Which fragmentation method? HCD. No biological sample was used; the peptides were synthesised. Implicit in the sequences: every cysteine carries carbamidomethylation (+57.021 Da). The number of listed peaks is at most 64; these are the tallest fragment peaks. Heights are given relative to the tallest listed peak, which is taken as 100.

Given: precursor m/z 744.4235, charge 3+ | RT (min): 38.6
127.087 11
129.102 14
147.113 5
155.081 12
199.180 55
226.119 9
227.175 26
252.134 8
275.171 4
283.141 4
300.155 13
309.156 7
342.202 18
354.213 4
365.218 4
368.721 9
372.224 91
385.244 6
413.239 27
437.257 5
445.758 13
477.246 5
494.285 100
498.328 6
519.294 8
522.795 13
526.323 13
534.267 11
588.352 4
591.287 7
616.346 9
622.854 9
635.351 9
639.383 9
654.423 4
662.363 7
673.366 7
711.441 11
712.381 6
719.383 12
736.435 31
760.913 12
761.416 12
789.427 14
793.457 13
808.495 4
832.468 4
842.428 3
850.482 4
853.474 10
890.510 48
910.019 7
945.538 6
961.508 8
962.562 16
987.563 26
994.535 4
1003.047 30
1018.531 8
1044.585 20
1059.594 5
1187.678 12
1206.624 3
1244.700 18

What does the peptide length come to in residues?
24 residues long.

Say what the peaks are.
147.113 is y(1) +K, 275.171 is y(3) +GA, 372.224 is y(4) +P, 639.383 is y(7) +PGI, 736.435 is y(8) +P, 368.721 is y(8)++, 793.457 is y(9) +G, 890.510 is y(10) +P, 445.758 is y(10)++, 987.563 is y(11) +P, 494.285 is y(11)++, 1044.585 is y(12) +G, 522.795 is y(12)++, 635.351 is y(14)++ +PQ, 712.381 is y(16)++ +PG, 760.913 is y(17)++ +P, 789.427 is y(18)++ +G, 853.474 is y(19)++ +K, 910.019 is y(20)++ +L, 945.538 is y(21)++ +A, 1003.047 is y(22)++ +D, 1059.594 is y(23)++ +L, 227.175 is b(2) +IL, 342.202 is b(3) +D, 413.239 is b(4) +A, 526.323 is b(5) +L, 654.423 is b(6) +K, 711.441 is b(7) +G, 808.495 is b(8) +P, 962.562 is b(10) +PG, 1187.678 is b(12) +PQ, 1244.700 is b(13) +G, 622.854 is b(13)++, 129.102 is y(1)-H2O, 354.213 is y(4)-H2O, 994.535 is y(22)-NH3++, 199.180 is a(2), 385.244 is a(4), 498.328 is a(5), 127.087 is internal GP-CO, 155.081 is internal GP, 226.119 is internal PQ, 252.134 is internal GPP, 283.141 is internal GPQ, 300.155 is internal LDA, 309.156 is internal GPPG, 365.218 is internal PPGI, 477.246 is internal PPGPQ, 519.294 is internal PGPPGI, 534.267 is internal PPGPQG, 761.416 is y(17)++ isotope

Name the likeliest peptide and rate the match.
1) ILDALKGPPGPQGPPGPPGIPGAK | 0.99

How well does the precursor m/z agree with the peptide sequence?
The computed m/z is 744.4231; the error is therefore +0.6 ppm.